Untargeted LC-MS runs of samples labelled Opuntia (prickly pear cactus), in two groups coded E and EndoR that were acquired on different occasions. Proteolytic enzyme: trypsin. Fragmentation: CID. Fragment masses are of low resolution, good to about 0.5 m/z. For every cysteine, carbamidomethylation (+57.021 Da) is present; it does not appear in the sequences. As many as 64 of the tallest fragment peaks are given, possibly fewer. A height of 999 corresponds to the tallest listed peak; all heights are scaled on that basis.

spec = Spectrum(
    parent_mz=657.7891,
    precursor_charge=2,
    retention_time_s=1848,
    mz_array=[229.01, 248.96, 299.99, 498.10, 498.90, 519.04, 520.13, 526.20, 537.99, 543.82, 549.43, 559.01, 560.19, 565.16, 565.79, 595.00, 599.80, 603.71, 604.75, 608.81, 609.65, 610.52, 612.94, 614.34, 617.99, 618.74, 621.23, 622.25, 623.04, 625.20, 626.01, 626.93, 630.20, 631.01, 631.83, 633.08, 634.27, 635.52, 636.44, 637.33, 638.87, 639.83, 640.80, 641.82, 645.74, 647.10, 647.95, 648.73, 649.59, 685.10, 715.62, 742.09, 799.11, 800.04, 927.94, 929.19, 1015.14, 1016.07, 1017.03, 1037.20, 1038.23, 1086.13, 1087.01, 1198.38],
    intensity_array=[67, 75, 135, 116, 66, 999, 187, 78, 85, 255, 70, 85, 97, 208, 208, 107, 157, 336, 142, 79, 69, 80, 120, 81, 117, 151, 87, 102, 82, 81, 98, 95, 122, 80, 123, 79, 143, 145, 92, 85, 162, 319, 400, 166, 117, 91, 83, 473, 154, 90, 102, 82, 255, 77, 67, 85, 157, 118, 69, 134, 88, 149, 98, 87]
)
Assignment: DLASEDADSYTK
ID confidence: very high
Could also be: none
Mods: none; Calculated mass: 1313.5623 Da; Mass error: +1.0 ppm; Intensity explained: 24%; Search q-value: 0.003
Peak annotations: parent-H2O^2 = 648.73, y7 = 799.11, y10^2 = 543.82, y9 = 1015.14, y10 = 1086.13, b3 = 299.99, y5 or b6-H2O = 612.94, y9 iso1 = 1016.07, y4 = 498.10, y5-H2O = 595.00, y10 iso1 = 1087.01, y7 iso1 = 800.04, b2 = 229.01, y8 = 927.94